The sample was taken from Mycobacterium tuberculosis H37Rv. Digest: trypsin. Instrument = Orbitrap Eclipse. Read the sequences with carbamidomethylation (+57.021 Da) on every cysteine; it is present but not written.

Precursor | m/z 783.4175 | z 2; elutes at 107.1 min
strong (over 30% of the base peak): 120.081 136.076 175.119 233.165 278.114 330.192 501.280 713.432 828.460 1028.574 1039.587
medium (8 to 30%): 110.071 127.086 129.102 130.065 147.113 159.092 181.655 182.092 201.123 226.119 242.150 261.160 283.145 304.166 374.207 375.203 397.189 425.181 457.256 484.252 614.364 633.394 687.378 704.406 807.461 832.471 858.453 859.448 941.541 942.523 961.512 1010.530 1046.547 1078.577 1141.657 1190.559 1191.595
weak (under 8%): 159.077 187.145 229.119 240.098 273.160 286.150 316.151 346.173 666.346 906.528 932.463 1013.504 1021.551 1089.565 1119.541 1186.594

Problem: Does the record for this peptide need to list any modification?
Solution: Nope.

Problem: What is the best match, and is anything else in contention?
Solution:
  GGYFISLDVLPGTAR (almost certain)

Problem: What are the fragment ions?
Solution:
mz,ion
1028.574,y10+
120.081,Imm-F
501.280,y5+
136.076,Imm-Y
828.460,y8+
713.432,y7+
233.165,internal-FI-CO
278.114,b3+
175.119,y1+
941.541,y9+
1141.657,y11+
614.364,y6+
261.160,internal-FI
397.189,a4+
484.252,y5-NH3+
425.181,b4+
201.123,internal-IS
229.119,internal-LD
159.077,internal-GT
316.151,internal-SLD
Likely co-fragmented peptide: GVFALGDVSSPYLLK (2+), giving y1+ 147.113, b3+ 304.166, b4+ 375.203, y5+ 633.394, y7+ 807.461, y8+ 906.528, y9+ 1021.551, y10+ 1078.577